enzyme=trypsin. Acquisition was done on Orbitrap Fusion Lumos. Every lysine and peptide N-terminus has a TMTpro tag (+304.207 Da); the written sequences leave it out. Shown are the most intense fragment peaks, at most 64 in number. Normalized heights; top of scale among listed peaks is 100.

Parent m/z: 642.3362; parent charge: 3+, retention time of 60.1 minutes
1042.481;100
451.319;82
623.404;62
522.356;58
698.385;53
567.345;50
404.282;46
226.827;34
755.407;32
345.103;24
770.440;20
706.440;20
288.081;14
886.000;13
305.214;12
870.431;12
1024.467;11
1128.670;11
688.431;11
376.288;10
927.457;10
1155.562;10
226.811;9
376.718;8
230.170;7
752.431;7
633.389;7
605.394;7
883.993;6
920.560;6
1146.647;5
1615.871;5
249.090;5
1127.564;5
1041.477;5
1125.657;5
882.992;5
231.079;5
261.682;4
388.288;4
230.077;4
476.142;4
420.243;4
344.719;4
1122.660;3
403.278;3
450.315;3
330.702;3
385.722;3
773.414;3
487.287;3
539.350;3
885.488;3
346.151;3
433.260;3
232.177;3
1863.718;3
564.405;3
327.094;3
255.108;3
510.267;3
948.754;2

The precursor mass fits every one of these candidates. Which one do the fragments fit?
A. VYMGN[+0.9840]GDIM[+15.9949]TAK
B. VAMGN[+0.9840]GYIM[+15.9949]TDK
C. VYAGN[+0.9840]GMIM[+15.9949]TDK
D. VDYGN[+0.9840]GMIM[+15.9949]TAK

Candidate A.

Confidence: 99%
Identified fragments: {"230.08": "internal GN[+0.9840]G", "231.08": "internal M[+15.9949]T-H2O", "249.09": "internal M[+15.9949]T", "261.68": "y2^2+", "288.08": "internal N[+0.9840]GD", "305.21": "tag ion", "345.10": "internal GN[+0.9840]GD", "376.29": "a1", "376.72": "y4-H2O^2+", "385.72": "y4^2+", "404.28": "b1", "433.26": "y5-H2O^2+", "451.32": "y1", "522.36": "y2", "539.35": "a2", "567.35": "b2", "605.39": "y3-H2O", "623.40": "y3", "698.39": "b3", "706.44": "y4-CH4SO", "752.43": "y4-H2O", "755.41": "b4", "770.44": "y4", "870.43": "b5", "927.46": "b6", "1024.47": "b7-H2O", "1042.48": "b7", "1127.56": "a8", "1155.56": "b8"}